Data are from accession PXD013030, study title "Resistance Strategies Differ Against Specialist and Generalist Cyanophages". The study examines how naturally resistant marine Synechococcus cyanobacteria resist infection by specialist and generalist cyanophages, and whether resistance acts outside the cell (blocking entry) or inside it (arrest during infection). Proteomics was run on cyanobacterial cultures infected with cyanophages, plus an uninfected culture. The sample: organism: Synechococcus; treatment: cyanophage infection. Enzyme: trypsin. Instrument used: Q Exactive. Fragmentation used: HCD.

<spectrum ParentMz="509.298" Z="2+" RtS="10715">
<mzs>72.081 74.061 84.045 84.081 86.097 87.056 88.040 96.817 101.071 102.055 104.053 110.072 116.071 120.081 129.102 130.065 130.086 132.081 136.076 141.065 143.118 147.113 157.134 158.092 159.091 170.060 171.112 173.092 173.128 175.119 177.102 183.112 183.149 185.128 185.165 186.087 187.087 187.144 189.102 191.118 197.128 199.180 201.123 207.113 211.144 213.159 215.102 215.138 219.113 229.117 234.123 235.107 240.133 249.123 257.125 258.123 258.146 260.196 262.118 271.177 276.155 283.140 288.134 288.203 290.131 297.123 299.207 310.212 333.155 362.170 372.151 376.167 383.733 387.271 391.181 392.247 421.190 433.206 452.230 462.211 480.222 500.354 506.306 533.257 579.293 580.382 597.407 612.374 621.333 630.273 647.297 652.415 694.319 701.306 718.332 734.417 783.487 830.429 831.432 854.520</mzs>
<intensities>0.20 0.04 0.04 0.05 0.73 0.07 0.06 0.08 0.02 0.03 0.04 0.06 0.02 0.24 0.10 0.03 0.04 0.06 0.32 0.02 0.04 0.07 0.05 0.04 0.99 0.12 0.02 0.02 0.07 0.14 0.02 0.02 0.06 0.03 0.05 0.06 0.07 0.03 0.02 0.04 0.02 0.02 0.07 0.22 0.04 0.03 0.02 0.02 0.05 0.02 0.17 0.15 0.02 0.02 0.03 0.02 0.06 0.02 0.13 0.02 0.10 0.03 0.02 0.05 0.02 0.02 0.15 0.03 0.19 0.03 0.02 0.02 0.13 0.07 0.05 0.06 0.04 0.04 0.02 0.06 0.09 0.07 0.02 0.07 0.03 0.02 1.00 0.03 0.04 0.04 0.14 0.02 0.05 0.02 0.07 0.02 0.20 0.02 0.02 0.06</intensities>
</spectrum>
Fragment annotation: 597.407 -> y5; 159.091 -> immonium W; 86.097 -> immonium L/I; 136.076 -> immonium Y; 207.113 -> a2; 72.081 -> immonium V; 783.487 -> y6; 299.207 -> y5^2; 235.107 -> b2; 175.119 -> y1; 383.733 -> y6-NH3^2; 500.354 -> y4; 387.271 -> y3; 183.149 -> int(PI-CO); 854.520 -> y7; 392.247 -> y6^2; 185.165 -> int(IV-CO); 288.203 -> y2; 211.144 -> int(PI); 158.092 -> y1-NH3; 421.190 -> b3; 310.212 -> int(PIV); 213.159 -> int(IV); 258.123 -> int(AW); 580.382 -> y5-NH3; 271.177 -> y2-NH3
Assignment: YAWPIVLR
Certainty: confident
Competing matches: -
Mods: none
Chemical formula: C51H76N12O10
Calculated mass: 1016.5807 Da
Share of listed intensity explained: 58%
Neutral mass: 1016.581 Da
Specificity: one end was not made by the enzyme
Residues whose order the peaks leave open: none